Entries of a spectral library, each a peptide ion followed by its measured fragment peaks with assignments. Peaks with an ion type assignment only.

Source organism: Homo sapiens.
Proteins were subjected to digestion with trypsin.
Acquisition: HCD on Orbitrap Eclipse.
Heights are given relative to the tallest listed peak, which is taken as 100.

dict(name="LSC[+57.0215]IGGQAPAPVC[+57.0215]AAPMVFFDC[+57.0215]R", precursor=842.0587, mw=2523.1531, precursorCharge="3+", peakList={133.04: (9, "immonium C(cam)"), 169.13: (12, "internal PV-CO"), 197.13: (5, "internal PV"), 201.10: (11, "internal PM-CO"), 229.10: (17, "internal PM"), 266.15: (12, "internal PAP"), 303.11: (10, "internal C[+57.0215]AA"), 328.17: (9, "internal PMV"), 335.15: (36, "y2"), 343.15: (7, "b3-H2O"), 357.16: (9, "internal PVC[+57.0215]"), 361.15: (5, "b3"), 365.22: (5, "internal PAPV"), 499.23: (7, "internal PVC[+57.0215]AA"), 536.24: (17, "y8^2"), 597.25: (10, "y4"), 716.34: (10, "b7"), 744.32: (23, "y5"), 785.35: (4, "y13^2"), 787.38: (16, "b8"), 955.47: (28, "b10"), 974.42: (10, "y7"), 1071.47: (100, "y8"), 1142.51: (13, "y9"), 1151.59: (8, "b12"), 1213.54: (11, "y10"), 1373.57: (12, "y11"), 1453.71: (6, "b15")})
Confidence: 99%

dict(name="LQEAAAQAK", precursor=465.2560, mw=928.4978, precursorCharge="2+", peakList={129.10: (88, "y1-H2O"), 130.09: (56, "y1-NH3"), 147.11: (100, "y1"), 225.12: (14, "b2-NH3"), 242.15: (30, "b2"), 346.21: (16, "y3"), 399.71: (25, "y8-H2O^2"), 417.24: (21, "y4"), 488.28: (23, "y5"), 542.30: (51, "y6-NH3"), 559.32: (34, "y6"), 688.36: (78, "y7"), 799.39: (24, "y8-NH3")})
Confidence: 99%

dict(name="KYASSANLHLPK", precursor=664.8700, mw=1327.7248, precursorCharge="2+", peakList={129.10: (84, "y1-H2O"), 136.08: (12, "immonium Y"), 147.11: (19, "y1"), 226.16: (14, "y2-H2O"), 244.17: (100, "y2"), 251.15: (9, "internal LH"), 292.17: (9, "b2"), 357.25: (13, "y3"), 486.75: (18, "b9^2"), 600.83: (7, "y11^2"), 656.36: (13, "p-NH3^2"), 835.43: (22, "b8"), 879.50: (8, "y8"), 966.52: (17, "y9"), 972.49: (19, "b9"), 1037.57: (38, "y10"), 1057.58: (12, "a10"), 1068.54: (8, "b10-NH3"), 1085.57: (54, "b10"), 1200.63: (22, "y11")})
Confidence: 99%